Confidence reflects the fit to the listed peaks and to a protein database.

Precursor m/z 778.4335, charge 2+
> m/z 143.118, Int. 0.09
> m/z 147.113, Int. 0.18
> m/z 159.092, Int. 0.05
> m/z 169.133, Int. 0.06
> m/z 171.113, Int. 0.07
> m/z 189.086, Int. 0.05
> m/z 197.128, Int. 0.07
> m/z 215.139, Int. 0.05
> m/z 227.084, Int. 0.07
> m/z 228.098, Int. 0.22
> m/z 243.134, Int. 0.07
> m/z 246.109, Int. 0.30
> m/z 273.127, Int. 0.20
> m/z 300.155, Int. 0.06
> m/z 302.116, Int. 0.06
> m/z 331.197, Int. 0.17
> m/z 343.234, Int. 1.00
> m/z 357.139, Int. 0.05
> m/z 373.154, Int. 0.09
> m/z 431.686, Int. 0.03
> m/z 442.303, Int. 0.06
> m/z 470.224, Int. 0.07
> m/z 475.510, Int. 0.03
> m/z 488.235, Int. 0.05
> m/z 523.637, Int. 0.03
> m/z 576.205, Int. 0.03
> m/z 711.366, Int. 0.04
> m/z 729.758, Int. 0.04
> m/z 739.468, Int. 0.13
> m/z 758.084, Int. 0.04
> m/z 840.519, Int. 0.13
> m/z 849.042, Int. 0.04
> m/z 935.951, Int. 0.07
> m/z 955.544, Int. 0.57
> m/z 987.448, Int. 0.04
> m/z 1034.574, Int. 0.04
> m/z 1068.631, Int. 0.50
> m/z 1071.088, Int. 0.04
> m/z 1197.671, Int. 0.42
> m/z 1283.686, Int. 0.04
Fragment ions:
int(GL-CO)	143.118
y1	147.113
int(VP-CO)	169.133
int(GL)	171.113
b2	189.086
int(VP)	197.128
int(LE-CO)	215.139
b3-H2O	228.098
int(LE)	243.134
b3	246.109
int(GLE)	300.155
y3	343.234
y4	442.303
b5-H2O	470.224
b5	488.235
y7	739.468
y8	840.519
y9	955.544
y10	1068.631
y11	1197.671
Best hit: STGLELDTPSLVPVK
Certainty: secure
Other possibilities: none in contention
Modified residues: none; Precursor mass error: +1.3 ppm; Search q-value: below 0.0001; Taxon: Mus musculus; Neutral mass: 1554.852 Da; Residues the ladder does not order: S1-T2, P9-L11, P13-V14

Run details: The biological source of the sample is Mus musculus. Recorded for this sample: material: RNA pull-down eluate from differentiated neuronal cell lysate; extract: desthiobiotinylated RNA affinity purification. Enzyme: trypsin. Spectra were acquired on Q Exactive HF. The peak lists were processed by MaxQuant, which moves fragments of known charge to their 1+ m/z.